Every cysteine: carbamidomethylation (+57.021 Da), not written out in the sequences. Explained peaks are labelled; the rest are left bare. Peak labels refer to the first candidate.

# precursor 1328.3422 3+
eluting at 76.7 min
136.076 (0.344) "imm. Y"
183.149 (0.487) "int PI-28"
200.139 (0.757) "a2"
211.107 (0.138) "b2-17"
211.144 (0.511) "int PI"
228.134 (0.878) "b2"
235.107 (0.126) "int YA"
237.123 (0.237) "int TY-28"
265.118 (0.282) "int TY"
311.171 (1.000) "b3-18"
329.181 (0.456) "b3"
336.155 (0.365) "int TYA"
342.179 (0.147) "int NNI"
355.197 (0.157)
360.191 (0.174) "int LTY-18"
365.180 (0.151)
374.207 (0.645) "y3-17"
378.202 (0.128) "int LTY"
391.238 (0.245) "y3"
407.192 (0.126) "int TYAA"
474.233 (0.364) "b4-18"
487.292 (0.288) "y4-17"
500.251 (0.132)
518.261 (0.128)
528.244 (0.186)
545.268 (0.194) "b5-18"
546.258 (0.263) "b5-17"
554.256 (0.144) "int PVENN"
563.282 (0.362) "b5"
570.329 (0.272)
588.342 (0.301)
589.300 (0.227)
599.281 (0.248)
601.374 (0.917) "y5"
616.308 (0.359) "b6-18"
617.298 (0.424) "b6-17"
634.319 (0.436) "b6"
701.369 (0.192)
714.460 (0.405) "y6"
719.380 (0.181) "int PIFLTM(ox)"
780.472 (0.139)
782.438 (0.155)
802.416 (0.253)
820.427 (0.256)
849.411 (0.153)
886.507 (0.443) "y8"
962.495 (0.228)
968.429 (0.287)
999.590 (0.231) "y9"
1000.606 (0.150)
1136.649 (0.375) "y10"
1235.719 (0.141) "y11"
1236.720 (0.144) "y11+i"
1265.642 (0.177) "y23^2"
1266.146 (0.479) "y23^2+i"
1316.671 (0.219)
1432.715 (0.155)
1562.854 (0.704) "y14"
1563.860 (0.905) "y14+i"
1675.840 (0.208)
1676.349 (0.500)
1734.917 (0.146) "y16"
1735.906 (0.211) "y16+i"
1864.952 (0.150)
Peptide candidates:
  NLTYAAPIFLTM(ox)TPVENNIEGDPTEVHIGDIPIMLK 0.90
Modifications: oxidation on M12
Formula: C179H284N42O56S2
Monoisotopic mass: 3982.0108 Da
Precursor error: -1.5 ppm
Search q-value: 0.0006
Residues whose order the peaks leave open: N1-L2, Y4-A5, P7-T13, P14-E20, G21-D22, P23-E25, G29-D30, P32-I33, M34-K36

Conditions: Sample conditions: organism: Metallosphaera javensis; material: whole cells; treatment: none (host monoculture). Proteolysis: trypsin. Instrument and fragmentation method: Orbitrap Exploris 480, HCD.